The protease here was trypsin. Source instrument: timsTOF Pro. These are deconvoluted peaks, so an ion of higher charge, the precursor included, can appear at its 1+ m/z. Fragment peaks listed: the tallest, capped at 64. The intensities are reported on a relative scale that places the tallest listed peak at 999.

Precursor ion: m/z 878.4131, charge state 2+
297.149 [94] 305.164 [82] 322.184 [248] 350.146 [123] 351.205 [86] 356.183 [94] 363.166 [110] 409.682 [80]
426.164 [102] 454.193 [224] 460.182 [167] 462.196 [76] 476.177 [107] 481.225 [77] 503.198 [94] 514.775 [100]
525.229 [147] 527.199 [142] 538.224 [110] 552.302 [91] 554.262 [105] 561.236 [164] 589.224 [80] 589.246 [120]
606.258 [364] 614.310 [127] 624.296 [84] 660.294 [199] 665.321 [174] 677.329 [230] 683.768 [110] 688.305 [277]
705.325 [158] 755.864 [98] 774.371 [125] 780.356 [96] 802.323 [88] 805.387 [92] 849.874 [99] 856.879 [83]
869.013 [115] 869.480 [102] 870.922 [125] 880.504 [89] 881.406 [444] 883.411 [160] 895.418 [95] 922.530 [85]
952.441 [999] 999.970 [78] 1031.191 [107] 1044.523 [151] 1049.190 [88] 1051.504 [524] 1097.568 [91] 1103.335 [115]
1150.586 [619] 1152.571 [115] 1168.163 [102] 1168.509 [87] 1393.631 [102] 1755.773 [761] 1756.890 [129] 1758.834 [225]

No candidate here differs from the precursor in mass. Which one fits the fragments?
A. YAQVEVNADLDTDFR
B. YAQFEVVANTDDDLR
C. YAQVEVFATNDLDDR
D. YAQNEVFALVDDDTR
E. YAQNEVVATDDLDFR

E - YAQNEVVATDDLDFR.

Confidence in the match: 99%
Annotated peaks:
- y2-NH3, 305.164
- y2, 322.184
- b3, 363.166
- b4-NH3, 460.182
- b5-NH3, 589.224
- b5, 606.258
- y5, 665.321
- a6, 677.329
- b6-NH3, 688.305
- b6, 705.325
- y6, 780.356
- y7, 881.406
- y8, 952.441
- y9, 1051.504
- y10, 1150.586